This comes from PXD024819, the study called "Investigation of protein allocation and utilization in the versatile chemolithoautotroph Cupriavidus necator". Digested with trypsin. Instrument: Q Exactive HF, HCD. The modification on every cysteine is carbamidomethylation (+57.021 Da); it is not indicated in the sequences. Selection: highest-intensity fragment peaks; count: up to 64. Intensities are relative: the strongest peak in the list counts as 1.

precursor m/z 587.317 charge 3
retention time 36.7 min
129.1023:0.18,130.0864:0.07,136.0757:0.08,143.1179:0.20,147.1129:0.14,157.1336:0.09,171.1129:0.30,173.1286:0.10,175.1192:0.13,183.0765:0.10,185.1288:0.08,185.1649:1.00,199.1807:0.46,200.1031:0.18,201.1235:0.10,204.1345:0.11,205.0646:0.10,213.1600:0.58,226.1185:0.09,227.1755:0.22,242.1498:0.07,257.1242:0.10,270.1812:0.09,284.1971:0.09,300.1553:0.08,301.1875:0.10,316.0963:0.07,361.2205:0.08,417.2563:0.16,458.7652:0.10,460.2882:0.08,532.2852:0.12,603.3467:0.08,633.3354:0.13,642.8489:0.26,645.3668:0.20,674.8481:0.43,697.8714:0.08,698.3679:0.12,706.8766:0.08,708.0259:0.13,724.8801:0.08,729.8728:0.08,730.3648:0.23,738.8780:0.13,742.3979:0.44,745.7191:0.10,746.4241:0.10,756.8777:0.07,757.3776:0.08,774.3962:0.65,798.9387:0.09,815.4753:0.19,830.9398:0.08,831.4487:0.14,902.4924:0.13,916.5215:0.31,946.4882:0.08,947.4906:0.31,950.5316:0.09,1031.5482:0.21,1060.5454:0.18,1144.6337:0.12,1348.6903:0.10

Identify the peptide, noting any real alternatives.
VLAQGM[Oxidation]LDTGLLDRNK [secure]

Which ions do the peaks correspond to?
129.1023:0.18 [y1-18],130.0864:0.07 [y1-17],136.0757:0.08 [?],143.1179:0.20 [internal GL-28],147.1129:0.14 [y1],157.1336:0.09 [internal LA-28],171.1129:0.30 [internal GL],173.1286:0.10 [?],175.1192:0.13 [?],183.0765:0.10 [?],185.1288:0.08 [internal LA],185.1649:1.00 [a2],199.1807:0.46 [internal LL-28],200.1031:0.18 [internal AQ],201.1235:0.10 [?],204.1345:0.11 [?],205.0646:0.10 [internal GM[Oxidation]],213.1600:0.58 [b2],226.1185:0.09 [?],227.1755:0.22 [internal LL],242.1498:0.07 [?],257.1242:0.10 [internal AQG],270.1812:0.09 [?],284.1971:0.09 [b3],300.1553:0.08 [?],301.1875:0.10 [?],316.0963:0.07 [?],361.2205:0.08 [?],417.2563:0.16 [y3],458.7652:0.10 [y8^2],460.2882:0.08 [?],532.2852:0.12 [y4],603.3467:0.08 [?],633.3354:0.13 [?],642.8489:0.26 [y12-64^2],645.3668:0.20 [y5],674.8481:0.43 [y12^2],697.8714:0.08 [?],698.3679:0.12 [?],706.8766:0.08 [y13-64^2],708.0259:0.13 [?],724.8801:0.08 [?],729.8728:0.08 [y13-18^2],730.3648:0.23 [y13-17^2],738.8780:0.13 [y13^2],742.3979:0.44 [y14-64^2],745.7191:0.10 [?],746.4241:0.10 [?],756.8777:0.07 [?],757.3776:0.08 [?],774.3962:0.65 [y14^2],798.9387:0.09 [y15-64^2],815.4753:0.19 [y7],830.9398:0.08 [y15^2],831.4487:0.14 [y15^2 13C],902.4924:0.13 [?],916.5215:0.31 [y8],946.4882:0.08 [?],947.4906:0.31 [?],950.5316:0.09 [?],1031.5482:0.21 [y9],1060.5454:0.18 [?],1144.6337:0.12 [y10],1348.6903:0.10 [y12]

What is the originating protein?
Xaa-Pro aminopeptidase (pepQ, Q0KEB5), residues 330 to 345.

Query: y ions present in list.
y1, y3, y4, y5, y7, y8, y9, y10, y12, y13, y14 and y15.